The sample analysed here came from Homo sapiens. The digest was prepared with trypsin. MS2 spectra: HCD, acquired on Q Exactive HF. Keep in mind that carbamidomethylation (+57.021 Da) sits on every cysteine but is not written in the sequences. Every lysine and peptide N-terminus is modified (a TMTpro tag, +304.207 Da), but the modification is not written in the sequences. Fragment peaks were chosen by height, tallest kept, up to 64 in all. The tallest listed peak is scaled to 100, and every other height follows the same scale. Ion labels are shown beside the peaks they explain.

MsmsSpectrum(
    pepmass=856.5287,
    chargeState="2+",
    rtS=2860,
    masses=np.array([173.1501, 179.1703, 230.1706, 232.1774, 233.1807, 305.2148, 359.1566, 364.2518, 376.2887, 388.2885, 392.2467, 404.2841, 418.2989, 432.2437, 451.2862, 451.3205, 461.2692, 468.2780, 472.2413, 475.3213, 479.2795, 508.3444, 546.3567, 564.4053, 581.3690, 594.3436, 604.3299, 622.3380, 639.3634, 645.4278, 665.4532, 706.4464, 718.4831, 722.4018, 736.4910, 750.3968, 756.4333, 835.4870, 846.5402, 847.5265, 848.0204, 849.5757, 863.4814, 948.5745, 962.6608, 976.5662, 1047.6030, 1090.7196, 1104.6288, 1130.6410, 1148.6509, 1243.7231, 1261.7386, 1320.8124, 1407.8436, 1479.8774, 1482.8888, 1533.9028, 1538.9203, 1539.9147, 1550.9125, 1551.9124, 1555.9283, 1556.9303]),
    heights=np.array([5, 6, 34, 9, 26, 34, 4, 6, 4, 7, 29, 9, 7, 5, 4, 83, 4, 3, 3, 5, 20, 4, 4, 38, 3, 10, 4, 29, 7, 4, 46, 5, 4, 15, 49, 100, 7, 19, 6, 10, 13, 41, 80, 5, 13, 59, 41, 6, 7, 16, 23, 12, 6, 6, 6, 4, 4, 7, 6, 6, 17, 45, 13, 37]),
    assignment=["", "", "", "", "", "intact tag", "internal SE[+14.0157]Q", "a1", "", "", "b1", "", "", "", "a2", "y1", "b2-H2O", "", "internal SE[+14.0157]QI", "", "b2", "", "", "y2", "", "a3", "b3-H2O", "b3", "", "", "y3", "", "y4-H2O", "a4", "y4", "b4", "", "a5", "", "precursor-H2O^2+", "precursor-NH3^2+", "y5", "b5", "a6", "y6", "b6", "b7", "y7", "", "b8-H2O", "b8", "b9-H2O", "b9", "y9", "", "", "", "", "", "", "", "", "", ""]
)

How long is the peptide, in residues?
A total of 10 residues.

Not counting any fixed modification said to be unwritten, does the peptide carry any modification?
Yes. Mods: methylation on E3.

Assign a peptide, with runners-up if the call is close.
SSE[+14.0157]QILATLK (0.90)